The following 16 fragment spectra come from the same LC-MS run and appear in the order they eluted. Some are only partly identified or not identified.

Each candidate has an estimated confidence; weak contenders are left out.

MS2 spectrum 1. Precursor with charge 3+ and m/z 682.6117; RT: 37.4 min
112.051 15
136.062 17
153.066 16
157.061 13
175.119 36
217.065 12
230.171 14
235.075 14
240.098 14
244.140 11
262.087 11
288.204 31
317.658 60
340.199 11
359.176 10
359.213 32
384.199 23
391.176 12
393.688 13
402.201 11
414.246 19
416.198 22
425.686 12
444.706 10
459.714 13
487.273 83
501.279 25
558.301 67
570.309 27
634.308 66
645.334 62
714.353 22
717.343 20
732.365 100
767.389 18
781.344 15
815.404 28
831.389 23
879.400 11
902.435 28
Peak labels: {"175.119": "y1 +R", "288.204": "y2 +L", "359.213": "b1 +(tmt)-E", "487.273": "b2 +Q", "414.246": "y4-98", "501.279": "y5-98", "558.301": "y6-98", "645.334": "y7-98", "732.365": "y8-98", "230.171": "cleaved tag"}
Rank 1: (tmt)-EQMMNS(ph)SVSSGSGS(ph)LR
Posterior probability: 0.55
Other possibilities: (tmt)-EQMMNSS(ph)VSSGSGS(ph)LR (0.30)
The doubt is over which residue is modified.
From protein: Disks large homolog 1 (Dlg1, Q811D0) | Taxon: Mus musculus

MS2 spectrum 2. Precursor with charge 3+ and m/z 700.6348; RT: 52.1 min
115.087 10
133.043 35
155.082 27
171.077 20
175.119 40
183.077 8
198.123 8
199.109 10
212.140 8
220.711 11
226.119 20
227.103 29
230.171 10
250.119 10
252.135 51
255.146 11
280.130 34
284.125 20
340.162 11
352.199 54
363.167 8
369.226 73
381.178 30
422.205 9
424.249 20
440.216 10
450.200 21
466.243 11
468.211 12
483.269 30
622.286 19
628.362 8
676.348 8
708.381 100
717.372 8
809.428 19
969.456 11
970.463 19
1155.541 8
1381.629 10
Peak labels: {"175.119": "y1 +R", "369.226": "y3 +PP", "483.269": "y4 +N", "708.381": "y6 +PQ", "809.428": "y7 +T", "969.456": "y8 +C(cam)", "255.146": "y2-17", "352.199": "y3-17", "466.243": "y4-17", "183.077": "b2-98", "280.130": "b3-98", "381.178": "b4-98", "468.211": "b5-98", "622.286": "b7-98", "155.082": "PG internal", "198.123": "PQ-28 internal", "199.109": "PT internal", "226.119": "PQ internal", "227.103": "PE internal", "252.135": "PGP internal", "284.125": "GPE internal", "340.162": "PQN internal", "440.216": "PTSPG internal", "133.043": "imm. C(cam)"}
Rank 1: (ac)-AS(ph)PTSPGPEGGAC(cam)TPQNPPR
Posterior probability: 0.90
Other possibilities: (ac)-ASPTS(ph)PGPEGGAC(cam)TPQNPPR (0.05)
The doubt is over which residue is modified.
Calculated mass: 2098.8779 Da | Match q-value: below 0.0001 | From protein: Isoform 2 of Ankyrin-2 (Ank2, Q8C8R3-2) | Taxon: Mus musculus

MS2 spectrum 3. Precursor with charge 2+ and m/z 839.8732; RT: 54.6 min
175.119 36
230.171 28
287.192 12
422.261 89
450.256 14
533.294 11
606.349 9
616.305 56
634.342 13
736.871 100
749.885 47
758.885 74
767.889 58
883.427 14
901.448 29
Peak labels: {"175.119": "y1 +R", "616.305": "y6", "287.192": "b1 +(tmt)-G", "450.256": "b2 +Y", "883.427": "y9-18", "533.294": "b3-64", "422.261": "a2", "230.171": "cleaved tag"}
Rank 1: (tmt)-GYM(ox)T(ph)PTSPAGSER
Posterior probability: 0.55
Other possibilities: (tmt)-GYM(ox)TPTS(ph)PAGSER (0.30)
The doubt is over which residue is modified.
From protein: Protein bassoon (Bsn, O88737) | Taxon: Mus musculus

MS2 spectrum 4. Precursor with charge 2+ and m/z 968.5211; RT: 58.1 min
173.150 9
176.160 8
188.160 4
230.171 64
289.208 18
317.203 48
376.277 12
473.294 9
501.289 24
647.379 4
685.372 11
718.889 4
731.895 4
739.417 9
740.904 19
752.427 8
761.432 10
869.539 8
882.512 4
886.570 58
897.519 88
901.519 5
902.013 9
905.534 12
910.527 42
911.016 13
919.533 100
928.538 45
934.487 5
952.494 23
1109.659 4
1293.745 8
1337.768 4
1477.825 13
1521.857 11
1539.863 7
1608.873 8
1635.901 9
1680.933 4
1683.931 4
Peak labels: {"376.277": "y1 +K(tmt)", "886.570": "y6", "317.203": "b1 +(tmt)-S", "501.289": "b3 +PS", "685.372": "b5 +PS", "869.539": "y6-17", "1337.768": "y11-98", "1521.857": "y13-98", "761.432": "y13-98^2", "952.494": "b8-98", "731.895": "b13-98^2", "289.208": "a1", "473.294": "a3", "919.533": "precursor-98^2", "230.171": "cleaved tag"}
Rank 1: (tmt)-SPSPSPTS(ph)PGSLRK(tmt)
Posterior probability: 0.85
Other possibilities: (tmt)-SPSPSPT(ph)SPGSLRK(tmt) (0.05)
The doubt is over which residue is modified.
Calculated mass: 1935.0232 Da | From protein: Serine/threonine-protein kinase DCLK1 (Dclk1, Q9JLM8) | Taxon: Mus musculus

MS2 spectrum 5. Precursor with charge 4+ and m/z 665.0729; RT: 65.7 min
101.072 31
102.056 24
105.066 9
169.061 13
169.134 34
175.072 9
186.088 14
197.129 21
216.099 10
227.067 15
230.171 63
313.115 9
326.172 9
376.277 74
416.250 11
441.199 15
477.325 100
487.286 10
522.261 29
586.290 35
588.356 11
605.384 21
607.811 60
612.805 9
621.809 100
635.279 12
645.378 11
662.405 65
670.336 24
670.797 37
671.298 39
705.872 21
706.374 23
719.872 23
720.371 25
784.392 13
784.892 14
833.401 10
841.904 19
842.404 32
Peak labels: {"376.277": "y1 +K(tmt)", "477.325": "y2 +T", "605.384": "y3 +Q", "662.405": "y4 +G", "416.250": "b1 +(tmt)-W", "487.286": "b2 +A", "635.279": "b9^2", "670.797": "b10^2 +A", "588.356": "y3-17", "645.378": "y4-17", "522.261": "b7-98^2", "586.290": "b9-98^2", "621.809": "b10-98^2", "670.336": "b11-98^2", "719.872": "b12-98^2", "784.392": "b13-98^2", "841.904": "b14-98^2", "169.134": "PV-28 internal", "186.088": "QG internal", "197.129": "PV internal", "216.099": "SQ internal", "326.172": "PVE internal", "441.199": "PVED internal", "101.072": "imm. Q", "102.056": "imm. E", "230.171": "cleaved tag", "671.298": "b10^2 M+1", "720.371": "b12-98^2 M+1", "784.892": "b13-98^2 M+1", "842.404": "b14-98^2 M+1"}
Rank 1: (tmt)-WAS(ph)SREDAGAPVEDSQGQTK(tmt)
Posterior probability: 0.55
Other possibilities: (tmt)-WASS(ph)REDAGAPVEDSQGQTK(tmt) (0.40)
The doubt is over which residue is modified.
From protein: Secretogranin-1 (Chgb, P16014) | Taxon: Mus musculus

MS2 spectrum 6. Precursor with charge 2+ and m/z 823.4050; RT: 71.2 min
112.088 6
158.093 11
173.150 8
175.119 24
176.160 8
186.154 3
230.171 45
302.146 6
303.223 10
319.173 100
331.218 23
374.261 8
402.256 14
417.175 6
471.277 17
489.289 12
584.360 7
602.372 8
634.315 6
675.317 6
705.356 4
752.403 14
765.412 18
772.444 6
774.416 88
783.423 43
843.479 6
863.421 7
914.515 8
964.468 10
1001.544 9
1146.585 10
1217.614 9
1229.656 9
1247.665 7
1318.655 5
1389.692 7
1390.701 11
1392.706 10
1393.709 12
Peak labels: {"175.119": "y1 +R", "319.173": "y3 +GS", "634.315": "y6 +SID", "705.356": "y7 +A", "863.421": "y9 +SA", "331.218": "b1 +(tmt)-T", "402.256": "b2 +A", "489.289": "b3 +S", "602.372": "b4 +L", "158.093": "y1-17", "302.146": "y3-17", "417.175": "y4-17", "1146.585": "y12-98", "1217.614": "y13-98", "471.277": "b3-18", "584.360": "b4-18", "772.444": "b6-98", "843.479": "b7-98", "914.515": "b8-98", "1001.544": "b9-98", "1229.656": "b11-98", "303.223": "a1", "374.261": "a2", "774.416": "precursor-98^2", "112.088": "imm. R-17", "230.171": "cleaved tag"}
Rank 1: (tmt)-TASLT(ph)SAASIDGSR
Posterior probability: 0.70
Other possibilities: (tmt)-TAS(ph)LTSAASIDGSR (0.20); (tmt)-TASLTS(ph)AASIDGSR (0.05)
The doubt is over which residue is modified.
From protein: Protein NDRG2 (Ndrg2, Q9QYG0) | Taxon: Mus musculus

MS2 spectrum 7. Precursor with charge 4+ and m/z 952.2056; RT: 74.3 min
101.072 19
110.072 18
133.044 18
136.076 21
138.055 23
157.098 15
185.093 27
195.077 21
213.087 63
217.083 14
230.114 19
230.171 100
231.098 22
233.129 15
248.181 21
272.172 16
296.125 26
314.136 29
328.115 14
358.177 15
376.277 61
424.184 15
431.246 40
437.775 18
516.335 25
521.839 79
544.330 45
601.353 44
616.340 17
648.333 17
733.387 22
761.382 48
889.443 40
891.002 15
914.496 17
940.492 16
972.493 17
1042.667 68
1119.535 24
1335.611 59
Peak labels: {"376.277": "y1 +K(tmt)", "1042.667": "y5", "521.839": "y5^2", "431.246": "b3 +(tmt)-GGS", "544.330": "b4 +L", "601.353": "b5 +G", "761.382": "b6 +C(cam)", "889.443": "b7 +Q", "1119.535": "b9 +TE", "1335.611": "b11 +TD", "516.335": "a4", "733.387": "a6", "157.098": "SP-28 internal", "185.093": "SP internal", "213.087": "DP internal", "217.083": "TD internal", "230.114": "QT internal", "231.098": "TE internal", "296.125": "TDP-18 internal", "314.136": "TDP internal", "328.115": "DPD internal", "358.177": "PPY internal", "101.072": "imm. Q", "133.044": "imm. C(cam)", "136.076": "imm. Y", "230.171": "cleaved tag"}
Rank 1: (tmt)-GGSLGC(cam)QTETDPDTQS(ph)PPYM(ox)GATSPPK(tmt)DK(tmt)
Posterior probability: 0.45
Other possibilities: (tmt)-GGSLGC(cam)QTETDPDTQSPPYM(ox)GATS(ph)PPK(tmt)DK(tmt) (0.25); (tmt)-GGSLGC(cam)QTETDPDT(ph)QSPPYM(ox)GATSPPK(tmt)DK(tmt) (0.05); (tmt)-GGSLGC(cam)QTETDPDTQSPPYM(ox)GAT(ph)SPPK(tmt)DK(tmt) (0.05)
The doubt is over which residue is modified.
From protein: Protein piccolo (Pclo, Q9QYX7) | Taxon: Mus musculus

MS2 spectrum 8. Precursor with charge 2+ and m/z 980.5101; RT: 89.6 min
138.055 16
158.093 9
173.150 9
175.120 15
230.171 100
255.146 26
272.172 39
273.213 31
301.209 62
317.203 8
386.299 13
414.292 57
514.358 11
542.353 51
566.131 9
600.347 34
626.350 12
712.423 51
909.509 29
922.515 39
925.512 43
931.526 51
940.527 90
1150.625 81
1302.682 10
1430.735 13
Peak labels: {"175.120": "y1 +R", "272.172": "y2 +P", "600.347": "y6", "925.512": "y9 +PVE", "1150.625": "y11 +PQ", "301.209": "b1 +(tmt)-A", "414.292": "b2 +L", "542.353": "b3 +Q", "158.093": "y1-17", "255.146": "y2-17", "712.423": "b5-98", "273.213": "a1", "386.299": "a2", "514.358": "a3", "931.526": "precursor-98^2", "230.171": "cleaved tag"}
Rank 1: (tmt)-ALQTS(ph)PQPVEGTGLPR
Posterior probability: 0.90
Other possibilities: (tmt)-ALQT(ph)SPQPVEGTGLPR (0.10)
The doubt is over which residue is modified.
Calculated mass: 1959.0029 Da | From protein: Inositol hexakisphosphate and diphosphoinositol-pentakisphosphate kinase 1 (Ppip5k1, A2ARP1) | Taxon: Mus musculus

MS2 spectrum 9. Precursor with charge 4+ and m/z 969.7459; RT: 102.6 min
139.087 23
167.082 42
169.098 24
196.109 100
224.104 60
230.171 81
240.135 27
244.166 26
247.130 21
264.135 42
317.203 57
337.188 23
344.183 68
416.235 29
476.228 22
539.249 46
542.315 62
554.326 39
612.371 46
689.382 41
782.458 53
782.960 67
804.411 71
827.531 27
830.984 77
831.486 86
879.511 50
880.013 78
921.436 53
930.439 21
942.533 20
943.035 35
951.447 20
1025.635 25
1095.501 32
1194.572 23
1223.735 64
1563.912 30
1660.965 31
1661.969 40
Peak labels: {"244.166": "y4^3", "827.531": "y5 +P", "1025.635": "y7 +PT", "1223.735": "y9 +PT", "612.371": "y9^2", "1563.912": "y13", "782.458": "y13^2", "1660.965": "y14 +P", "830.984": "y14^2", "554.326": "y14^3", "879.511": "y15^2 +P", "317.203": "b1 +(tmt)-S", "542.315": "b4 +PGA", "689.382": "b5 +F", "804.411": "b6 +D", "951.447": "b7 +M(ox)", "1095.501": "b9 +SG", "1194.572": "b10 +V", "942.533": "y17-98^2", "169.098": "PA internal", "240.135": "PAA internal", "337.188": "PPAA internal", "230.171": "cleaved tag", "782.960": "y13^2 M+1", "831.486": "y14^2 M+1", "880.013": "y15^2 M+1", "943.035": "y17-98^2 M+1", "1661.969": "y14 M+1"}
Rank 1: (tmt)-SPGAFDM(ox)SGVGGSLAESVGS(ph)PPPAATPTPTPPTRK(tmt)
Posterior probability: 0.85
Calculated mass: 3874.9218 Da | From protein: Epsin-1 (Epn1, Q80VP1) | Taxon: Mus musculus

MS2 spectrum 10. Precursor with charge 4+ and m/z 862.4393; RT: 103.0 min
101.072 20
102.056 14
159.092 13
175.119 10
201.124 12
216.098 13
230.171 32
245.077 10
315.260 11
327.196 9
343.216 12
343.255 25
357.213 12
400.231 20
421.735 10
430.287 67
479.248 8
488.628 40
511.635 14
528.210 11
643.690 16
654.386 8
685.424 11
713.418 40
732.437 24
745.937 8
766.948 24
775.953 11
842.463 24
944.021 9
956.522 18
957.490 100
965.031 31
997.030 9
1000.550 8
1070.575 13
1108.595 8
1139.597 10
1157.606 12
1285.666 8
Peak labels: {"175.119": "y1 +R", "400.231": "y4 +PAG", "327.196": "y6^2 +PR", "732.437": "y11^2", "488.628": "y11^3", "343.255": "b1 +(tmt)-L", "430.287": "b2 +S", "713.418": "b4 +PW", "842.463": "b5 +E", "957.490": "b6 +D", "1070.575": "b7 +L", "1157.606": "b8 +S", "1285.666": "b9 +Q", "766.948": "y12-98^2", "997.030": "y16-98^2", "1139.597": "b8-18", "315.260": "a1", "685.424": "a4", "201.124": "LS internal", "216.098": "SQ internal", "245.077": "ED internal", "528.210": "PWED internal", "101.072": "imm. Q", "102.056": "imm. E", "159.092": "imm. W", "230.171": "cleaved tag"}
Rank 1: (tmt)-LSPWEDLSQAPTM(ox)DS(ph)PLEK(tmt)NPRPAGR
Posterior probability: 0.90
Other possibilities: (tmt)-LSPWEDLSQAPT(ph)M(ox)DSPLEK(tmt)NPRPAGR (0.10)
The doubt is over which residue is modified.
Calculated mass: 3445.7107 Da | From protein: Phospholipid phosphatase-related protein type 2 (Plppr2, Q8VCY8) | Taxon: Mus musculus

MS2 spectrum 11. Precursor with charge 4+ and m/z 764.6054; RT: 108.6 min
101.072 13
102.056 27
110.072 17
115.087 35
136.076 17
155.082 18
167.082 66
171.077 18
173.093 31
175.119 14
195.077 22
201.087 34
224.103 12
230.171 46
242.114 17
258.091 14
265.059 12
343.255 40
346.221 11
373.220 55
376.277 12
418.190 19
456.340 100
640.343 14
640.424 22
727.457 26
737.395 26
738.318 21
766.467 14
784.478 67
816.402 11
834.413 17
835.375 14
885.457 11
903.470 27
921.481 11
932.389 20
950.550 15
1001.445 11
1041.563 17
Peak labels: {"175.119": "y1 +R", "373.220": "y3 +PT", "738.318": "y6 +PST(ph)", "835.375": "y7 +P", "418.190": "y7^2", "343.255": "b1 +(tmt)-L", "456.340": "b2 +L", "640.424": "b4 +PS", "727.457": "b5 +S", "784.478": "b6 +G", "1041.563": "b8 +PC(cam)", "640.343": "y6-98", "737.395": "y7-98", "1001.445": "y9-98", "766.467": "b6-18", "155.082": "GP internal", "173.093": "TA internal", "201.087": "AE internal", "224.103": "SGP-18 internal", "242.114": "SGP internal", "258.091": "PC(cam) internal", "265.059": "PS(ph) internal", "102.056": "imm. E", "230.171": "cleaved tag"}
Rank 1: (tmt)-LLPSSGPC(cam)VAEVSTAEEPS(ph)PPST(ph)PTR
Posterior probability: 0.30
Other possibilities: (tmt)-LLPSSGPC(cam)VAEVS(ph)TAEEPSPPST(ph)PTR (0.25); (tmt)-LLPSSGPC(cam)VAEVST(ph)AEEPSPPST(ph)PTR (0.15); (tmt)-LLPSSGPC(cam)VAEVSTAEEPS(ph)PPS(ph)TPTR (0.05)
The doubt is over which residue is modified.

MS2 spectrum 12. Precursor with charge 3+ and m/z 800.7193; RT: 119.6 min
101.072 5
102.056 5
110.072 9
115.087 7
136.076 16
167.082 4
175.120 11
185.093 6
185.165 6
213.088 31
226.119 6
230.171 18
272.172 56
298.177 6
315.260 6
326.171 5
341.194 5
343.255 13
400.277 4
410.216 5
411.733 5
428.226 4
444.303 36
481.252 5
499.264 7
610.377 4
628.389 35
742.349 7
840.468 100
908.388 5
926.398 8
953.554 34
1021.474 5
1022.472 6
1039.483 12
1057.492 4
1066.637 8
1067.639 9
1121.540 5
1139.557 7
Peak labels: {"175.120": "y1 +R", "272.172": "y2 +P", "343.255": "b1 +(tmt)-L", "444.303": "b2 +T", "628.389": "b4 +PS", "840.468": "b6 +PD", "953.554": "b7 +I", "1066.637": "b8 +I", "341.194": "y3-98", "428.226": "y4-98", "499.264": "y5-98", "742.349": "y7-98", "610.377": "b4-18", "315.260": "a1", "167.082": "PS-18 internal", "185.093": "PS internal", "213.088": "PD internal", "326.171": "PDI internal", "102.056": "imm. E", "230.171": "cleaved tag", "1067.639": "b8 M+1"}
Rank 1: (tmt)-LTPSPDIIVLS(ph)DNEASS(ph)PR
Posterior probability: 0.95
Calculated mass: 2399.1225 Da | From protein: Transcriptional repressor p66-beta (Gatad2b, Q8VHR5) | Taxon: Mus musculus

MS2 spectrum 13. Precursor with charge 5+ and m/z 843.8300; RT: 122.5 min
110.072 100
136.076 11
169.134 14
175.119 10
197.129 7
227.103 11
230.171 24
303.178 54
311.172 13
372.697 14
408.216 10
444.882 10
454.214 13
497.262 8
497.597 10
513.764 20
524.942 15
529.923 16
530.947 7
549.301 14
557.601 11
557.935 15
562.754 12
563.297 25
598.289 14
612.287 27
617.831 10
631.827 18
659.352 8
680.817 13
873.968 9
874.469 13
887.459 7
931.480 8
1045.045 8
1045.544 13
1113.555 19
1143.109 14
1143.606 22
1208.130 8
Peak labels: {"175.119": "y1 +R", "303.178": "y2 +Q", "659.352": "y5 +LQD", "887.459": "y7 +VE", "1113.555": "y9 +PE", "873.968": "y12^2 +EK(tmt)F", "931.480": "y13^2 +D", "1045.045": "y15^2 +NI", "1143.109": "y17^2 +PV", "562.754": "b8^2", "612.287": "b9^2 +V", "680.817": "b10^2 +H", "454.214": "b10^3", "529.923": "b12^3 +IN", "372.697": "b5-98^2", "408.216": "b6-98^2", "513.764": "b8-98^2", "563.297": "b9-98^2", "631.827": "b10-98^2", "169.134": "PV-28 internal", "197.129": "PV internal", "227.103": "EP internal", "311.172": "PNV internal", "110.072": "imm. H", "230.171": "cleaved tag", "874.469": "y12^2 M+1", "1045.544": "y15^2 M+1", "1143.606": "y17^2 M+1"}
Rank 1: (tmt)-DRSSS(ph)APNVHINTIEPVNIDEK(tmt)FPEVELQDQR
Posterior probability: 0.45
Other possibilities: (tmt)-DRSS(ph)SAPNVHINTIEPVNIDEK(tmt)FPEVELQDQR (0.25); (tmt)-DRS(ph)SSAPNVHINTIEPVNIDEK(tmt)FPEVELQDQR (0.20)
The doubt is over which residue is modified.
From protein: Isoform 1 of Serine/threonine-protein kinase B-raf (Braf, P28028-1) | Taxon: Mus musculus

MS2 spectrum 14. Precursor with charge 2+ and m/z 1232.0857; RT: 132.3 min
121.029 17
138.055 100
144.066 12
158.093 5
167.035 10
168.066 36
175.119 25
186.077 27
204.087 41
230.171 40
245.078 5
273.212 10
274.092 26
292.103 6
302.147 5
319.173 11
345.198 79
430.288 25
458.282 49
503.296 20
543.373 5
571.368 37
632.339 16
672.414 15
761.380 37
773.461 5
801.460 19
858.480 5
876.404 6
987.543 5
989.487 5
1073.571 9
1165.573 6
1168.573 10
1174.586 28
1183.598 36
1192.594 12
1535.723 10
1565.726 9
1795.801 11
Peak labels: {"175.119": "y1 +R", "319.173": "y3 +GS", "503.296": "y5 +AL", "632.339": "y6 +E", "761.380": "y7 +E", "876.404": "y8 +D", "989.487": "y9 +L", "345.198": "b1 +(tmt)-D", "458.282": "b2 +L", "571.368": "b3 +L", "672.414": "b4 +T", "801.460": "b5 +E", "858.480": "b6 +G", "1073.571": "b8 +QS", "158.093": "y1-17", "302.147": "y3-17", "430.288": "a2", "543.373": "a3", "773.461": "a5", "245.078": "DE internal", "230.171": "cleaved tag"}
Rank 1: (tmt)-DLLTEGQSFSS(ph)LDEEALGSR
Posterior probability: 0.50
Other possibilities: (tmt)-DLLTEGQSFS(ph)SLDEEALGSR (0.40)
The doubt is over which residue is modified.
From protein: Phosphatidylinositol 4-phosphate 5-kinase type-1 beta (Pip5k1b, P70181) | Taxon: Mus musculus

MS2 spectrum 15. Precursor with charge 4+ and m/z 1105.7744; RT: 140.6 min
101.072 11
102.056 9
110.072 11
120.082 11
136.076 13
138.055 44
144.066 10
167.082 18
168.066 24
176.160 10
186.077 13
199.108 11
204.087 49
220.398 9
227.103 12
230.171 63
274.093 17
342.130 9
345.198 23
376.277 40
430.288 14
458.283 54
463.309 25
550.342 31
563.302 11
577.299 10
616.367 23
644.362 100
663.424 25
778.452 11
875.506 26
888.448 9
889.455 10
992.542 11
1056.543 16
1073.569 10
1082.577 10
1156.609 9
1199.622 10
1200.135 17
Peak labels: {"376.277": "y1 +K(tmt)", "463.309": "y2 +S", "550.342": "y3 +S", "663.424": "y4 +I", "778.452": "y5 +D", "875.506": "y12^2", "345.198": "b1 +(tmt)-D", "458.283": "b2 +L", "644.362": "b3 +W", "888.448": "b5 +PM(ox)", "1082.577": "y16-98^2", "1199.622": "y18-98^2", "1056.543": "b7-98", "430.288": "a2", "616.367": "a3", "199.108": "PE-28 internal", "227.103": "PE internal", "342.130": "PED internal", "101.072": "imm. Q", "102.056": "imm. E", "120.082": "imm. F", "230.171": "cleaved tag", "889.455": "b5 M+1"}
Rank 1: (tmt)-DLWPM(ox)VS(ph)PEDTQSLSFSEES(ph)PSK(tmt)ETSLDISSK(tmt)
Posterior probability: 0.60
Other possibilities: (tmt)-DLWPM(ox)VS(ph)PEDTQSLSFS(ph)EESPSK(tmt)ETSLDISSK(tmt) (0.15)
The doubt is over which residue is modified.

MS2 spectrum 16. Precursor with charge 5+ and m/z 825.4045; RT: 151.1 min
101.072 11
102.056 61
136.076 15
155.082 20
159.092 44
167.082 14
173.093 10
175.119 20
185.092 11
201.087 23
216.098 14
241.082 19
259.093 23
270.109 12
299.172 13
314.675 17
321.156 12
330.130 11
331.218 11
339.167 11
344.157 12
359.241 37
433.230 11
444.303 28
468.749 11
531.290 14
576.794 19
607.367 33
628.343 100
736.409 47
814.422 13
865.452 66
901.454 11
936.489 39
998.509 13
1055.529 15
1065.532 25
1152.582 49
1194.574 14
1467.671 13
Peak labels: {"175.119": "y1 +R", "359.241": "y3 +AL", "531.290": "y5 +GD", "628.343": "y6 +P", "314.675": "y6^2", "814.422": "y7 +W", "901.454": "y8 +S", "998.509": "y9 +P", "1055.529": "y10 +G", "1152.582": "y11 +P", "576.794": "y11^2", "331.218": "b1 +(tmt)-T", "444.303": "b2 +L", "607.367": "b3 +Y", "736.409": "b4 +E", "865.452": "b5 +E", "936.489": "b6 +A", "1065.532": "b7 +E", "1194.574": "b8 +E", "1467.671": "b11 +ASD", "155.082": "PG internal", "167.082": "PS-18 internal", "173.093": "EA-28 internal", "185.092": "PS internal", "201.087": "EA internal", "216.098": "SQ internal", "241.082": "EE-18 internal", "259.093": "EE internal", "270.109": "PGD internal", "299.172": "QVA internal", "330.130": "EEA internal", "339.167": "PGPS internal", "344.157": "SQQ internal", "101.072": "imm. Q", "102.056": "imm. E", "136.076": "imm. Y", "159.092": "imm. W"}
Rank 1: (tmt)-TLYEEAEEASDISQQVANLAIS(ph)PTTPGPSWPGDALR
Posterior probability: 0.50
Other possibilities: (tmt)-TLYEEAEEASDISQQVANLAISPTT(ph)PGPSWPGDALR (0.30); (tmt)-TLYEEAEEASDIS(ph)QQVANLAISPTTPGPSWPGDALR (0.10); (tmt)-TLYEEAEEASDISQQVANLAISPT(ph)TPGPSWPGDALR (0.05)
The doubt is over which residue is modified.
From protein: Neurochondrin (Ncdn, Q9Z0E0) | Taxon: Mus musculus

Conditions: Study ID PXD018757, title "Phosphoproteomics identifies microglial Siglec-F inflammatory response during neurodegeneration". Origin (species): Mus musculus. Experimental condition: method: TMT labelled, phosphopeptide enrichment, LC-MS/MS. The proteins were cleaved with trypsin. How were the ions fragmented? By HCD.